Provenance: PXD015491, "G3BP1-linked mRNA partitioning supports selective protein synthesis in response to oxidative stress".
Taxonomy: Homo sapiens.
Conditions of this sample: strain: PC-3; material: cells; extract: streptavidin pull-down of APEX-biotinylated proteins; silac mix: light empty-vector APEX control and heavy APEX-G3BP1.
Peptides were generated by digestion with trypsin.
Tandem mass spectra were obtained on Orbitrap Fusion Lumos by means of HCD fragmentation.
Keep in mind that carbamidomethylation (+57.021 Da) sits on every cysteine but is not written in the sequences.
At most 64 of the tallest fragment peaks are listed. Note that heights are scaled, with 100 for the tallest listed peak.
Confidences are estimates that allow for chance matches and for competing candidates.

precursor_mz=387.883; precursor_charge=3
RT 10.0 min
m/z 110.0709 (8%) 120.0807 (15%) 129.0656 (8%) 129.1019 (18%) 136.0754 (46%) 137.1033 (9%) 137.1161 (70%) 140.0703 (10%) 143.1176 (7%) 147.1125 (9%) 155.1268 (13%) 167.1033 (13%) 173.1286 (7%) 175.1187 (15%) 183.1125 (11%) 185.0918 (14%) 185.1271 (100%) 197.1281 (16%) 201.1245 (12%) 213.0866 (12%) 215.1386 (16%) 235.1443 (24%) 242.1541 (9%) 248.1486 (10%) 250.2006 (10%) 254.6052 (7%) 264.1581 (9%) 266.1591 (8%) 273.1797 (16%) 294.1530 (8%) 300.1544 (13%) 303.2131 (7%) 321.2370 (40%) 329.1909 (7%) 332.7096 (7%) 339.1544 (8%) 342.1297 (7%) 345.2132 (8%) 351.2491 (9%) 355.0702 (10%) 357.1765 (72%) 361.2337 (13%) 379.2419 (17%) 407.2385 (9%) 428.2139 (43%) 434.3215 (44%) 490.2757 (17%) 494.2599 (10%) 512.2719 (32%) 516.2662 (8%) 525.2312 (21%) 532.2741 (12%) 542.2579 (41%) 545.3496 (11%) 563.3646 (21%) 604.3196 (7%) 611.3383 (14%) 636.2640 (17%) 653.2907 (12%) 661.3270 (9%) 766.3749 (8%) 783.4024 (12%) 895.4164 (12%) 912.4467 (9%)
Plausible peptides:
  IK(+8.01)ELQNAGDR(+10.01), 0.99
Modifications: a heavy SILAC label on K2 and a heavy SILAC label on R10
Theoretical neutral mass: 1160.6269 Da
Matched intensity: 36%
Bond coverage: 7 of 9
Annotation:
- 185.1271: y1
- 300.1544: y2
- 357.1765: y3
- 428.2139: y4
- 542.2579: y5
- 783.4024: y7
- 912.4467: y8
- 250.2006: b2
- 379.2419: b3
- 525.2312: y5-NH3
- 653.2907: y6-NH3
- 766.3749: y7-NH3
- 895.4164: y8-NH3
- 516.2662: y9-NH3++
- 361.2337: b3-H2O
- 351.2491: a3